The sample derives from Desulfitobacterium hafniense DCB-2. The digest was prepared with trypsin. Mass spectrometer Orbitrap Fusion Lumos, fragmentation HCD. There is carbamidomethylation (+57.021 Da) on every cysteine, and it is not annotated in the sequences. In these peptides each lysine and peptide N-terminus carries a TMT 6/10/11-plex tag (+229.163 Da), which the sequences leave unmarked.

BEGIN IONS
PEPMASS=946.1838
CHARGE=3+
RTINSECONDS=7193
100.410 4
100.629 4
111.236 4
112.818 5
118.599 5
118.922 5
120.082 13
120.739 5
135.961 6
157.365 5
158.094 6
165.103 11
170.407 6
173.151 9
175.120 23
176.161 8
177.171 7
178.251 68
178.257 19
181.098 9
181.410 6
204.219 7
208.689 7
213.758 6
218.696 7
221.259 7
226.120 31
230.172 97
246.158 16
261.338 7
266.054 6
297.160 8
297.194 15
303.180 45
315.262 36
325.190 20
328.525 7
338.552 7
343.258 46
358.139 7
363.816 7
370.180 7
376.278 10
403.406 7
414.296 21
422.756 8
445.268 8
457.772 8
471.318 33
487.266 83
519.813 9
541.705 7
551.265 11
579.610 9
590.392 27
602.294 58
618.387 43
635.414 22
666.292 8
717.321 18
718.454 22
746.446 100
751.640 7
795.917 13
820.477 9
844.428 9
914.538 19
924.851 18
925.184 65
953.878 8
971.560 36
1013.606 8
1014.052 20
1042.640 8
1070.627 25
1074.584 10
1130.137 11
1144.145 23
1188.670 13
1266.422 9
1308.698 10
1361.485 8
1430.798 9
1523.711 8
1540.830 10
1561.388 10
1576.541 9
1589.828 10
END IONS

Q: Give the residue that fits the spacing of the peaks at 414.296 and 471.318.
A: Taking the difference yields 57.022, in agreement with glycine (G), residue mass 57.021.

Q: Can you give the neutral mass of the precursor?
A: Multiplying (m/z − 1.00728) by 3 gives a neutral mass of 2835.530 Da.

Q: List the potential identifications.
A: LAGFQPAGVICEILKDDGTM[Oxidation]AR (confidence 0.99)

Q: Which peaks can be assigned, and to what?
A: 120.082 -> imm(F) | 158.094 -> y1-NH3 | 175.120 -> y1 | 226.120 -> PAG internal | 230.172 -> tag ion | 246.158 -> y2 | 297.160 -> QPA internal | 315.262 -> a1 | 325.190 -> PAGV internal | 343.258 -> b1 | 414.296 -> b2 | 471.318 -> b3 | 487.266 -> y5-CH4SO | 551.265 -> y5 | 590.392 -> a4 | 602.294 -> y6-CH4SO | 618.387 -> b4 | 666.292 -> y6 | 717.321 -> y7-CH4SO | 718.454 -> a5 | 746.446 -> b5 | 914.538 -> b7 | 924.851 -> parent-CH4SO+++ | 971.560 -> b8 | 1042.640 -> a9 | 1070.627 -> b9 | 1074.584 -> y8-CH4SO | 1589.828 -> y12-CH4SO